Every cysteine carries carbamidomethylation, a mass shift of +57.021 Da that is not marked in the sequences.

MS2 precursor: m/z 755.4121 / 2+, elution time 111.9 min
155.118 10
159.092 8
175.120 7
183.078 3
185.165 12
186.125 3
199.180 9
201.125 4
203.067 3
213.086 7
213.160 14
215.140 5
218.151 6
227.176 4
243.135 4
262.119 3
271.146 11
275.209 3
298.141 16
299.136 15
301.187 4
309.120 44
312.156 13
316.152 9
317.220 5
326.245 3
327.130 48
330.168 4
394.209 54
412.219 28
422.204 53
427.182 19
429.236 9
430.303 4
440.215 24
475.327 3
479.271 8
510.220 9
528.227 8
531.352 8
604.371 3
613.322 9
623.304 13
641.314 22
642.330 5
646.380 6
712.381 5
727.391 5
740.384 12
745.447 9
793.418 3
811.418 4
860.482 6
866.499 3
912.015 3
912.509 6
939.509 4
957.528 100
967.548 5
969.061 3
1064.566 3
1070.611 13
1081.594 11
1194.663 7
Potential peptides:
1. [Gln->pyro-Glu]-QAGSIIPDVDTLVAK	99%
Elemental formula: C67H112N16O23
Theoretical neutral mass: 1508.8086 Da
Precursor mass error: +0.7 ppm
Bonds covered: 11 of 14
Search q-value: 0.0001
Protein match: Electron transfer flavoprotein subunit beta (692811, Q2F6A1)
Precursor neutral mass: 1508.810 Da
Matched peaks:
155.118 10 none
159.092 8 none
175.120 7 none
183.078 3 b2
185.165 12 internal LV-CO
186.125 3 none
199.180 9 internal II-CO
201.125 4 y2-NH3
203.067 3 none
213.086 7 internal PD
213.160 14 internal LV
215.140 5 internal TL
218.151 6 y2
227.176 4 internal II
243.135 4 none
262.119 3 none
271.146 11 none
275.209 3 none
298.141 16 internal VDT-H2O
299.136 15 a4
301.187 4 none
309.120 44 b4-H2O
312.156 13 internal PDV
316.152 9 internal VDT
317.220 5 y3
326.245 3 none
327.130 48 b4
330.168 4 internal DTL
394.209 54 none
412.219 28 a5
422.204 53 b5-H2O
427.182 19 internal PDVD
429.236 9 internal VDTL
430.303 4 y4
440.215 24 b5
475.327 3 none
479.271 8 y9 2+
510.220 9 none
528.227 8 none
531.352 8 y5
604.371 3 none
613.322 9 none
623.304 13 none
641.314 22 internal PDVDTL
642.330 5 none
646.380 6 y6
712.381 5 none
727.391 5 none
740.384 12 none
745.447 9 y7
793.418 3 none
811.418 4 none
860.482 6 y8
866.499 3 none
912.015 3 none
912.509 6 none
939.509 4 y9-H2O
957.528 100 y9
967.548 5 none
969.061 3 none
1064.566 3 none
1070.611 13 y10
1081.594 11 none
1194.663 7 none

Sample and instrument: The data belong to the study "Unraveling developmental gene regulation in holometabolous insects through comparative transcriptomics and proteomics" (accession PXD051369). This one is from Bombyx mori. Experimental condition: material: whole animal; time: egg, freshly laid (white); stage: egg. Peptides were produced with trypsin as the protease. Instrument used: Orbitrap Exploris 480. Fragmentation used: HCD.